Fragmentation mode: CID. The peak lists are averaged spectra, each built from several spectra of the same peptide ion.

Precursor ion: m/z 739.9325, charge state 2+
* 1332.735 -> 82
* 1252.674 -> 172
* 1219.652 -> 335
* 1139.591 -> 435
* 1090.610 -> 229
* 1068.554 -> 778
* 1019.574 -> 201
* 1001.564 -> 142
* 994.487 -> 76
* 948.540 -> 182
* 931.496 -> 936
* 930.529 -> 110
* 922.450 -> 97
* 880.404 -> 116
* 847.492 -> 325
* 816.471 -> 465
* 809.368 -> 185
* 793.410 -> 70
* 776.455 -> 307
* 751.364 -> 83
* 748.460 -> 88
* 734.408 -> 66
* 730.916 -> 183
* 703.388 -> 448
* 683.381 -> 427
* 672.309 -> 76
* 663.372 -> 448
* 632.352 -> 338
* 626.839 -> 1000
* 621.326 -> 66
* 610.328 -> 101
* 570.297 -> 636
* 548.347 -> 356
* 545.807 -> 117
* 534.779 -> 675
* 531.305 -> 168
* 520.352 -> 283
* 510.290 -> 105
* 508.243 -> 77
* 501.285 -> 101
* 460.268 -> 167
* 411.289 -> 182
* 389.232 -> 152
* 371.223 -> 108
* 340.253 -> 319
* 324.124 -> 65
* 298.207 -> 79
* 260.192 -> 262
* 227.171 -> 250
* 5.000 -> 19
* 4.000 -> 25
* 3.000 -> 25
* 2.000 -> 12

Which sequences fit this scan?
LLLAHDLATAAELK
Confidence: confident, 99%

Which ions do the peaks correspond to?
626.839 is y12++, 931.496 is y9, 1068.554 is y10, 534.779 is y10++, 570.297 is y11++, 816.471 is y8, 663.372 is b6, 703.388 is y7, 1139.591 is y11, 683.381 is y13++, 548.347 is b5, 632.352 is y6, 1219.652 is b12, 847.492 is b8, 340.253 is b3, 776.455 is b7, 520.352 is a5, 260.192 is y2, 227.171 is b2, 1090.610 is b11, 1019.574 is b10, 730.916 is p-H2O++, 411.289 is b4, 948.540 is b9, 1252.674 is y12, 531.305 is y5, 460.268 is y4, 389.232 is y3, 1001.564 is b10-H2O, 545.807 is b11++, 930.529 is b9-H2O, 371.223 is y3-H2O, 510.290 is b10++, 610.328 is b12++, 501.285 is b10-H2O++, 748.460 is a7, 1332.735 is b13, 298.207 is int(LLA), 324.124 is int(AHD)

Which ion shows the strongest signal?
Assignment for m/z 626.839: y12++, i.e. the last 12 residues (LAHDLATAAELK), charge 2+.

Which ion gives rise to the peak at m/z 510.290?
Ion b10++ is the peak at m/z 510.290: the first 10 residues (LLLAHDLATA), charge 2+.